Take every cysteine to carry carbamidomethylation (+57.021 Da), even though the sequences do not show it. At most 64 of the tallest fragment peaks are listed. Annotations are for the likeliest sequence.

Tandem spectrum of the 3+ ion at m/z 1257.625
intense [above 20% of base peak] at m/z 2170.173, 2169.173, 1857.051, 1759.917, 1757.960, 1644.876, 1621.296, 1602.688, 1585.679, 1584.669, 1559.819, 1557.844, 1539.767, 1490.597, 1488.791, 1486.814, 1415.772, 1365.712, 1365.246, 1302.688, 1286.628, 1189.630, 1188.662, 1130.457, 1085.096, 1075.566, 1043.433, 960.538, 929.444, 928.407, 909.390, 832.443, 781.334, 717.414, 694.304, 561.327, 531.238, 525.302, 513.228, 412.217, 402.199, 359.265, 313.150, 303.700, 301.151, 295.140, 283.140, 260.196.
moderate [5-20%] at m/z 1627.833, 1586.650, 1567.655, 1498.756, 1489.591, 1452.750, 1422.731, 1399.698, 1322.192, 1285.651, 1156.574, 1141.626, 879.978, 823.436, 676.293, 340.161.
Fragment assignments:
ion	m/z
y2 +IK	260.196
y3 +V	359.265
y5 +SD	561.327
y7 +GV	717.414
y8 +D	832.443
y9 +K	960.538
y10 +D	1075.566
y11 +L	1188.662
y12 +N	1302.688
y13 +L	1415.772
y14 +A	1486.814
y15 +A	1557.844
y16 +S	1644.876
y17 +L	1757.960
y18 +V	1857.051
y21 +PSQ	2169.173
y21^2	1085.096
y22^2 +L	1141.626
b3 +GDK	301.151
b4 +T	402.199
b5 +E	531.238
b6 +Y	694.304
b7 +S	781.334
b8 +F	928.407
b9 +D	1043.433
b10 +S	1130.457
b14	1489.591
b15 +L	1602.688
y12-17	1285.651
y16-17	1627.833
y23-18^2	1189.630
b3-18	283.140
b5-18	513.228
b6-18	676.293
b15-18	1584.669
b15-17	1585.679
int. PSQ-18	295.140
int. PSQ	313.150
int. NLPS	412.217
int. PSQVL	525.302
b14 M+1	1490.597
y21 M+1	2170.173
Best match: GDKTEYSFDSGSTNLPSQVLSAALNLDKDGVSDVIK [0.99]
Chemical formula: C162H260N42O61
Calculated mass: 3769.8534 Da
Matched intensity: 79%
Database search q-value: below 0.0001
Taxon: Streptococcus mutans

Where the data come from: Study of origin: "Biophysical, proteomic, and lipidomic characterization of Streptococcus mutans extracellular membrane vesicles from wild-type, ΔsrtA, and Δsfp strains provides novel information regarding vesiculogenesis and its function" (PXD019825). The sample comes from Streptococcus mutans serotype C. Sample details: material: cytoplasmic membrane; medium: Terleckyj defined medium; genotype: srtA deletion. Digestion was done with trypsin. MS/MS acquired on Q Exactive HF.